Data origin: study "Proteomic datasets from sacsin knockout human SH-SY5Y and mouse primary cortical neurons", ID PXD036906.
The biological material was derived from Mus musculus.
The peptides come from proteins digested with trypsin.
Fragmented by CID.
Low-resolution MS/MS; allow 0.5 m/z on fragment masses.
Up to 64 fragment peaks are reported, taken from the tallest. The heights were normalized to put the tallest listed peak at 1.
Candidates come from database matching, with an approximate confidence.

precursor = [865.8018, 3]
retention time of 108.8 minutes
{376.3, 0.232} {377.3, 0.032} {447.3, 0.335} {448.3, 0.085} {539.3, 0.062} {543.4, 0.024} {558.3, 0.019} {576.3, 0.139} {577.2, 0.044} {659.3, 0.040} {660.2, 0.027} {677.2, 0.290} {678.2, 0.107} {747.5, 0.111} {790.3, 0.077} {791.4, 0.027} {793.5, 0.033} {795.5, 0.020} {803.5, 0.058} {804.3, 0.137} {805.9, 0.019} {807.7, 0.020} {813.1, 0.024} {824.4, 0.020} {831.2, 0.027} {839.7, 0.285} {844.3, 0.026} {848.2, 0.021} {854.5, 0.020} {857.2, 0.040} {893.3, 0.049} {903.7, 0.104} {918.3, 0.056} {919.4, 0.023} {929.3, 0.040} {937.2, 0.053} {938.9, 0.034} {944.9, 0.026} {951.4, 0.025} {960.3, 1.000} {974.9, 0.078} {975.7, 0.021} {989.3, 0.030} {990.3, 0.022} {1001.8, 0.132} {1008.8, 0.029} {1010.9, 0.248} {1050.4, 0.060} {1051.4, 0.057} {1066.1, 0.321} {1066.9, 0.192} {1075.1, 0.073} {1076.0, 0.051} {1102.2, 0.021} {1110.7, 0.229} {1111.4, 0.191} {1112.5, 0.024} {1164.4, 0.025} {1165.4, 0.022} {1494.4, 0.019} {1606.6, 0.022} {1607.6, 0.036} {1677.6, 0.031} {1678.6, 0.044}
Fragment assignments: b17^2 = 960.3 | y2 = 447.3 | b19-18^2 = 1066.1 | y4 = 677.2 | b15^2 = 839.7 | b18^2 = 1010.9 | y1 = 376.3 | b20^2 = 1110.7 | y3 = 576.3 | b14^2 = 804.3 | b18-17^2 or b18-18^2 = 1001.8 | b13^2 = 747.5 | y4 M+1 = 678.2 | b16^2 = 903.7 | y2 M+1 = 448.3 | y5 = 790.3 | b19^2 = 1075.1 | b9 = 1050.4 | y6 = 918.3 | b8 = 937.2 | y3 M+1 = 577.2 | y4-18 = 659.3 | y1 M+1 = 377.3 | b15 = 1677.6 | y7 = 989.3 | y5 M+1 = 791.4 | b10 = 1164.4 | b14 = 1606.6 | y7 M+1 = 990.3 | b10 M+1 = 1165.4 | b7 = 824.4
Candidate sequences:
#1 (+42.01)-MELAHSLLLNEEALAQITEAK(+229.16): 99%
Chemical formula: C111[13C]4H192N27[15N]O37S | Precursor error: +0.3 ppm | Bonds covered: 12 of 20 | Protein: HEAT repeat-containing protein 5B (Heatr5b, Q8C547) | Protein positions: 1-21 | Protein's organism: Mus musculus